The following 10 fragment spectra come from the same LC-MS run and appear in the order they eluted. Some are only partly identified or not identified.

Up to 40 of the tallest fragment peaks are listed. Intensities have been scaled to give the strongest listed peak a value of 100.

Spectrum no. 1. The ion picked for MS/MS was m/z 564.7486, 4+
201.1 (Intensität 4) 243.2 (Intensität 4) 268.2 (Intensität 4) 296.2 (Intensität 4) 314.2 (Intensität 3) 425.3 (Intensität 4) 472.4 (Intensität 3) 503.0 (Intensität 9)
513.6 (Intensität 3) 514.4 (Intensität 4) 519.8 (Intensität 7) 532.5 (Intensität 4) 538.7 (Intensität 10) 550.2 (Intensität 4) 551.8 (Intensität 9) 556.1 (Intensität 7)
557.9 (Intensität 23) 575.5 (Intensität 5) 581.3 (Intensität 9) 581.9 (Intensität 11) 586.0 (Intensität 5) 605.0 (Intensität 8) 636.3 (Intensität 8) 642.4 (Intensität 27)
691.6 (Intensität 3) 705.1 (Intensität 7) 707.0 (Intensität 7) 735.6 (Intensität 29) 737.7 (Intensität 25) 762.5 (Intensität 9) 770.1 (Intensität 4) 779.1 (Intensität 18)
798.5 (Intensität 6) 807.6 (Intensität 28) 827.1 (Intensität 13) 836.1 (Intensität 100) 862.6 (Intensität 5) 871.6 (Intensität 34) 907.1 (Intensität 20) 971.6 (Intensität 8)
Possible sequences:
  EAIEAAGGSGGFHRDRHEDDE with an M+1 precursor, probability 99%
Calculated monoisotopic mass: 2253.9635 Da; Order taken from the database: E1-A2, G11-E21
Assignments:
mz,ion
836.1,y15 2+
871.6,y16 2+
735.6,y12 2+
807.6,y14 2+
642.4,b7
557.9,y15 3+
907.1,y17 2+
779.1,y13 2+
827.1,y15-H2O 2+
538.7,y14 3+
581.3,y16 3+
971.6,y18 2+
707.0,y11 2+
514.4,b5
425.3,b4-H2O
201.1,b2
296.2,b3-H2O
314.2,b3

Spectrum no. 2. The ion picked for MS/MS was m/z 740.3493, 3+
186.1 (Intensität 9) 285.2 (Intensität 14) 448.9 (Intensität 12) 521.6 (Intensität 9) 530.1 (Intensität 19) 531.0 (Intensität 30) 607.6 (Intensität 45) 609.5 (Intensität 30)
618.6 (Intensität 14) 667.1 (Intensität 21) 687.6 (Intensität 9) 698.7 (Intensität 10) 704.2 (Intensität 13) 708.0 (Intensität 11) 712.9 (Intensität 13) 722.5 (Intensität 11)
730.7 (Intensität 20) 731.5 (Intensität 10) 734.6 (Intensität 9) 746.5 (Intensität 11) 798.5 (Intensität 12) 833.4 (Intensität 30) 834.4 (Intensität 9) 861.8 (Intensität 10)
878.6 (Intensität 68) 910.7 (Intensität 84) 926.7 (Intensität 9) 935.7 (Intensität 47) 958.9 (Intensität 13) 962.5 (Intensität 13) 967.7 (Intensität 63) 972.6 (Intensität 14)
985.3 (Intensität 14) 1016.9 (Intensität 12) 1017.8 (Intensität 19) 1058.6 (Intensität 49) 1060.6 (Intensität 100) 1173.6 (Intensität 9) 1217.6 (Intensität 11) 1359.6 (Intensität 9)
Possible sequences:
  NAVNPQM(ox)DDSPHPPERIER with an M+1 precursor, probability 90%
Calculated monoisotopic mass: 2217.0233 Da; Order taken from the database: N1-A2, Q6-D8, S10-H12, P13-R19
Assignments:
mz,ion
910.7,y15 2+
967.7,y16 2+
607.6,y15 3+
609.5,y10 2+
667.1,y11 2+
285.2,b3
1016.9,y17 2+
448.9,y7 2+
1217.6,y10
861.8,y14 2+
186.1,b2

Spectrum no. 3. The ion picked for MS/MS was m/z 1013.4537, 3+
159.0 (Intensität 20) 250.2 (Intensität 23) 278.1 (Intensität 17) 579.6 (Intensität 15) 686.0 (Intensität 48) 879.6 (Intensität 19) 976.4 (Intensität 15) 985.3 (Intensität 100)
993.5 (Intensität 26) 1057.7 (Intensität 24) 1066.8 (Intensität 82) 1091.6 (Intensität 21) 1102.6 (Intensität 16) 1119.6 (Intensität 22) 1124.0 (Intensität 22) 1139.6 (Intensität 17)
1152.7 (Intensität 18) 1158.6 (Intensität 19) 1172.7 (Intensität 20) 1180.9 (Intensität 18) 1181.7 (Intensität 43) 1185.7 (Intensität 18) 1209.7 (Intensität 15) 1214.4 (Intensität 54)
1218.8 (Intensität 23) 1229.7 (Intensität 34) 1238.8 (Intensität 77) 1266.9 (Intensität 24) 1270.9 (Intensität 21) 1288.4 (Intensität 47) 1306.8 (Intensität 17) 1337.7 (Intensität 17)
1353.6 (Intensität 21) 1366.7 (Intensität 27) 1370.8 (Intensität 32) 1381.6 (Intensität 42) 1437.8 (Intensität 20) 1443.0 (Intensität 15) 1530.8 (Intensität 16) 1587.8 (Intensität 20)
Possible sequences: unassigned

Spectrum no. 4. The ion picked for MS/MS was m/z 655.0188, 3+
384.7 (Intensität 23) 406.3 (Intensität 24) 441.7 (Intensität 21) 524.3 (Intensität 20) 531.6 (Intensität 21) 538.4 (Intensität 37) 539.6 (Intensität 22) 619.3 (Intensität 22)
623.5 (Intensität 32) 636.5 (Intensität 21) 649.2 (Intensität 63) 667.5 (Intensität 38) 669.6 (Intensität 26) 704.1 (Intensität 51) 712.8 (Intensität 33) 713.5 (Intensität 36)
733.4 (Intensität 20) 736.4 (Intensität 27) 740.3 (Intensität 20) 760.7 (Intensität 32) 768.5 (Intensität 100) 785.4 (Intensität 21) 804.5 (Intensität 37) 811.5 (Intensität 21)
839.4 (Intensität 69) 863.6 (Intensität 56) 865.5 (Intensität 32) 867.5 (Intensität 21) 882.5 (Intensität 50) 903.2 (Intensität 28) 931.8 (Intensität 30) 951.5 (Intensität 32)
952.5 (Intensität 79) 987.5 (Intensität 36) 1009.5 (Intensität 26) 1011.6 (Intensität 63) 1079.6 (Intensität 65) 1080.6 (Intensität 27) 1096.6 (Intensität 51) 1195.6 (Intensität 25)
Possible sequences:
  AKQAPASAKGQGLSELYSR with an M+1 precursor, probability 85%
Calculated monoisotopic mass: 1961.0330 Da; Order taken from the database: A1-K2, Q3-A8, K9-G12, L13-S14, L16-R19
Assignments:
mz,ion
704.1,b15-H2O 2+
882.5,y17 2+
667.5,y5
538.4,y4
712.8,b15 2+
736.4,y6-H2O
619.3,y11 2+
867.5,y7
636.5,b7-H2O

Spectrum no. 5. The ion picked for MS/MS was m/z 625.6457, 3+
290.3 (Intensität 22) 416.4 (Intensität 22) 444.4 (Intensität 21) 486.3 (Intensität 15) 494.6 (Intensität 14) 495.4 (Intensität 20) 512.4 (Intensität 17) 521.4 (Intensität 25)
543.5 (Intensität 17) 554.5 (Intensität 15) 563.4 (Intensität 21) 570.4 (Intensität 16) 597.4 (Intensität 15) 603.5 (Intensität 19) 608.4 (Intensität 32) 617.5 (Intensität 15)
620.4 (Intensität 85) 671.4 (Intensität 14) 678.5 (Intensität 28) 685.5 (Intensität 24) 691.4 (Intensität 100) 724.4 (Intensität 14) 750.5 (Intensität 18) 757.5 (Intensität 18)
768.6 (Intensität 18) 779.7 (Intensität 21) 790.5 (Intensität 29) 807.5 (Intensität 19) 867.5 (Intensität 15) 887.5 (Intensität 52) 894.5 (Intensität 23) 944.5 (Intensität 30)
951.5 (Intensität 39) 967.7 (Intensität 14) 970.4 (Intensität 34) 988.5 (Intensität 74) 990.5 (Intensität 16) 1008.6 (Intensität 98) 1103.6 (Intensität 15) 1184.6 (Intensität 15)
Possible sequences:
  (cam)-FIGEHMDTPVAGFIAGR, probability 25%
  FIGEH(cam)MDTPVAGFIAGR, probability 25%
  FIGE(cam)HMDTPVAGFIAGR, probability 10%
  FIGEHM(cam)DTPVAGFIAGR, probability 10%
Same sequence; the site is what is uncertain.
Assignments (best match):
mz,ion
691.4,y7
620.4,y6
988.5,b8 or y10
887.5,y9 or b7
970.4,b8-H2O
790.5,y8
290.3,a2
416.4,y4
779.7,y15 2+
563.4,y5
444.4,y9 2+ or b7 2+
603.5,y6-NH3
543.5,b9 2+ or y11-H2O 2+
1103.6,y11
1184.6,b10
494.6,b8 2+ or y10 2+

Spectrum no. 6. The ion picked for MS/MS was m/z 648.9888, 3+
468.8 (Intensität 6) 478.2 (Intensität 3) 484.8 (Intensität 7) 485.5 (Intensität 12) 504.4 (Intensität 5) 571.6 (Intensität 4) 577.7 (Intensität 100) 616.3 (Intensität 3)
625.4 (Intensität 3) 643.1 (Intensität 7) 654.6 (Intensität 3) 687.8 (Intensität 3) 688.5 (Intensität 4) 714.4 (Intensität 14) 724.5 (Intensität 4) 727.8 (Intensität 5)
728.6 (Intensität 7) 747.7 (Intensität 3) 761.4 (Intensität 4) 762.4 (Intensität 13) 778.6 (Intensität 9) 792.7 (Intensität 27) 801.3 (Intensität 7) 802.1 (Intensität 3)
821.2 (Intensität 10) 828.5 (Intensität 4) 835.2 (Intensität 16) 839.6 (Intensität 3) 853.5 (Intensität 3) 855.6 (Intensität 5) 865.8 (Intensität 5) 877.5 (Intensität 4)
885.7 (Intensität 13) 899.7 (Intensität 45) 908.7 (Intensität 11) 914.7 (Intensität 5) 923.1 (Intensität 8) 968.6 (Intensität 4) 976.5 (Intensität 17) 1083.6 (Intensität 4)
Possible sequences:
  VDVRDEFDLERFFEK with an M+1 precursor, probability 99%
Calculated monoisotopic mass: 1942.9425 Da; Order taken from the database: V3-E6, E10-R11
Assignments:
mz,ion
577.7,y13 3+
899.7,b14 2+
976.5,b8
835.2,b13 2+
714.4,b6
923.1,y14 2+
484.8,y7 2+
855.6,y6
865.8,y13 2+
761.4,b12 2+
1083.6,y8
968.6,y7
687.8,b11 2+

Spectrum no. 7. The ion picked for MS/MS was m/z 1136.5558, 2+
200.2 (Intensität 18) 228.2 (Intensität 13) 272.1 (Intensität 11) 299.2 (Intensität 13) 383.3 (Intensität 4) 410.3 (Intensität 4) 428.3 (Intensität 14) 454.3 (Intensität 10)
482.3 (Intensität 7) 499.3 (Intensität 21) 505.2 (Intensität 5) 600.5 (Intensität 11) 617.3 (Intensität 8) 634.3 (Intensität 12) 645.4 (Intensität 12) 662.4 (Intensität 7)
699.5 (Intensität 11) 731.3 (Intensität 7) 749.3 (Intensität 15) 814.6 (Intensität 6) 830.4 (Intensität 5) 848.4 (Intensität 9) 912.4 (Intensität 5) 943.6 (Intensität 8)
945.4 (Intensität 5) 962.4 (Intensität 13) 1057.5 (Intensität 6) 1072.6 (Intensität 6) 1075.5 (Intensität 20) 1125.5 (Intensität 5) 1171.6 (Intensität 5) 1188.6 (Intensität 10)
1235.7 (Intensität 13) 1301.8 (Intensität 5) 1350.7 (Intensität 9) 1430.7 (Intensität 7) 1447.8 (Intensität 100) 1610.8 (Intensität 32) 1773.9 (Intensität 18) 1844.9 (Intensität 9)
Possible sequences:
  (cam)-GIAEAYYPDYEEDVNLLLK, probability 65%
Assignments:
mz,ion
1447.8,y12
1610.8,y13
499.3,b5
200.2,a2
1773.9,y14
428.3,b4
228.2,b2
1235.7,y10
299.2,b3
645.4,b6-NH3
634.3,a6
699.5,y6
600.5,y5
1350.7,y11
1844.9,y15
943.6,y8
482.3,b5-NH3
662.4,b6
814.6,y7
1072.6,y9
1301.8,a11
410.3,b4-H2O

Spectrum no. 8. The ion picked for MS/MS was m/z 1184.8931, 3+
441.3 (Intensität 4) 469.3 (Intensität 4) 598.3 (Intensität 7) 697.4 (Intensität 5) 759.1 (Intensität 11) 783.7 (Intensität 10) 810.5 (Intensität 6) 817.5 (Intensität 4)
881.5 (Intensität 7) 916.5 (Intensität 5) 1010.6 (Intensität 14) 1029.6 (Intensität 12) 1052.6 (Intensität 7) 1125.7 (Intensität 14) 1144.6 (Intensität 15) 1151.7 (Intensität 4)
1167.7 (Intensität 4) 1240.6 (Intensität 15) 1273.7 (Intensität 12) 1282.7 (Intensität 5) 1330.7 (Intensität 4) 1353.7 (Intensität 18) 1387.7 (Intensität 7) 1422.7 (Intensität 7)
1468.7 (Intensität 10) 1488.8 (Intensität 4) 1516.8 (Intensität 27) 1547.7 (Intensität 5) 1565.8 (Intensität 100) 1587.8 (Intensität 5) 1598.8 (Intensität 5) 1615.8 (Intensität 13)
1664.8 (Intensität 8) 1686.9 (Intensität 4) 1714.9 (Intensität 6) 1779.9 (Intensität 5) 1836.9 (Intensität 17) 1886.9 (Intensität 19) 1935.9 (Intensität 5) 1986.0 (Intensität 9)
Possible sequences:
  AYDDPVRVLDEGGEVVGDVPDLDDEALVEMYR with an M+2 precursor, probability 99%
Calculated monoisotopic mass: 3549.6457 Da; Order taken from the database: A1-R7, M30-R32
Assignments:
mz,ion
1565.8,y13
1516.8,b14
1886.9,b18
1353.7,y11
1836.9,y16
1240.6,y10
1144.6,b10
1125.7,y9
1010.6,y8
1615.8,b15
1029.6,b9
1273.7,b11
759.1,b14 2+
1468.7,y12
783.7,y13 2+
1986.0,b19
1664.8,y14
881.5,y7
598.3,y4
1387.7,b13
810.5,y6
1714.9,b16
1587.8,a15
916.5,b8
1935.9,y17
697.4,y5
1779.9,y15
1547.7,y13-H2O
469.3,y3
1330.7,b12
1488.8,a14
441.3,y7 2+
817.5,b7
1686.9,a16

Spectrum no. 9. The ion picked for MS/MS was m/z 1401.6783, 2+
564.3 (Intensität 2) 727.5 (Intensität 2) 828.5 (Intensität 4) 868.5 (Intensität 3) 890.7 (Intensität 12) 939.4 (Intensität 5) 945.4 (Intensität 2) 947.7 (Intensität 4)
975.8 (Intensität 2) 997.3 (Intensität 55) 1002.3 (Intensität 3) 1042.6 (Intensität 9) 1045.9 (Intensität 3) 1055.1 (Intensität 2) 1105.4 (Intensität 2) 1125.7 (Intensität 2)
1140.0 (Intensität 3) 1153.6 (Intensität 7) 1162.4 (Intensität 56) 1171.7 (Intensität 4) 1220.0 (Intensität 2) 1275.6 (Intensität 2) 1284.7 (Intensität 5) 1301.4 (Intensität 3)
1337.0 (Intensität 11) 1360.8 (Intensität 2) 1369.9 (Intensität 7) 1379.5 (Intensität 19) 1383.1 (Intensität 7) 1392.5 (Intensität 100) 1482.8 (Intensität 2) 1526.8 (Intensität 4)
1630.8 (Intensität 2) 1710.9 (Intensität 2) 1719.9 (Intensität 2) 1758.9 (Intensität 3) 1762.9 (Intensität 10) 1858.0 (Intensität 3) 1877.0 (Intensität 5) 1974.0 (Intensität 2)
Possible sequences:
  EAYDNTDVNPRELLETLTYGGFQR with an M+1 precursor, probability 99%
Calculated monoisotopic mass: 2800.3304 Da; Order taken from the database: Y3-D4, T6-D7, P10-R11, E12-L13, T16-L17, G20-R24
Assignments:
mz,ion
1392.5,p-H2O 2+
1162.4,y20 2+
997.3,y17 2+
890.7,y15 2+
1337.0,y23 2+
1762.9,y15-NH3
1042.6,y9
1153.6,y10-H2O
1877.0,y16-NH3
1284.7,y11
947.7,y16 2+
1171.7,y10
1526.8,y13
828.5,y7
1301.4,y22 2+
1105.4,y19 2+
564.3,y5
1630.8,b14
727.5,y6
1974.0,b17
1275.6,b11

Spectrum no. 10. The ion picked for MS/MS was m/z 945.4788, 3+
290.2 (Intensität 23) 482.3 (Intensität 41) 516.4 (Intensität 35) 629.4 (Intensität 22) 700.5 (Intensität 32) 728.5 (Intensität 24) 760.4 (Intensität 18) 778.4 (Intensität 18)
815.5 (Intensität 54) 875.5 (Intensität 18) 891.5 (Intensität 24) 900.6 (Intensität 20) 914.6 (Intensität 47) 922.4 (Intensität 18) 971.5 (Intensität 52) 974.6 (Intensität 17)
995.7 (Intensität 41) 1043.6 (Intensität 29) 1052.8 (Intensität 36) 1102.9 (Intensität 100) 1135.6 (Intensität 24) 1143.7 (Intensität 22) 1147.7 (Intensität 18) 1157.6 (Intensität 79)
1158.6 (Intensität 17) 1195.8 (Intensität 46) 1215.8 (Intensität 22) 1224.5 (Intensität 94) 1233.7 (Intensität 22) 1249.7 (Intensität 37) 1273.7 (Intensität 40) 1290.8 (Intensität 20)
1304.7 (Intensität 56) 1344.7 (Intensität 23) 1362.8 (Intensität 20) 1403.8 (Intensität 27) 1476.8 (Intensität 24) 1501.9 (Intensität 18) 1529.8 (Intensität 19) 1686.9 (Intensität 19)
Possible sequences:
  ESGLGWTIFRPSVVFGEGGEFVSFTK with an M+1 precursor, probability 99%
Calculated monoisotopic mass: 2832.4123 Da; Order taken from the database: E1-L4, T7-I8, P11-V13, G16-E17, G19-E20, F21-V22, S23-K26
Assignments:
mz,ion
1102.9,y20 2+
1224.5,y22 2+
1157.6,y11
1304.7,y12
971.5,y9
914.6,y8
1195.8,y21 2+
995.7,y18 2+
482.3,y4
1403.8,y13
728.5,y6
1529.8,b14
1686.9,y16
922.4,y17 2+
1147.7,b10
1501.9,a14
1158.6,y11 13C

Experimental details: Conditions of this sample: run type: fraction series; organism: Candidatus Nanohaloarchaeum antarcticus with Halorubrum lacusprofundi (enrichment co-culture); material: cells (whole cell protein extract); extract: SDS-PAGE gel slice, in-gel trypsin digest; fraction: gel slice below 52 kDa. The protease used was trypsin. The measurements were made on Orbitrap Fusion Lumos. MS2 resolution: low (0.5 m/z tolerance).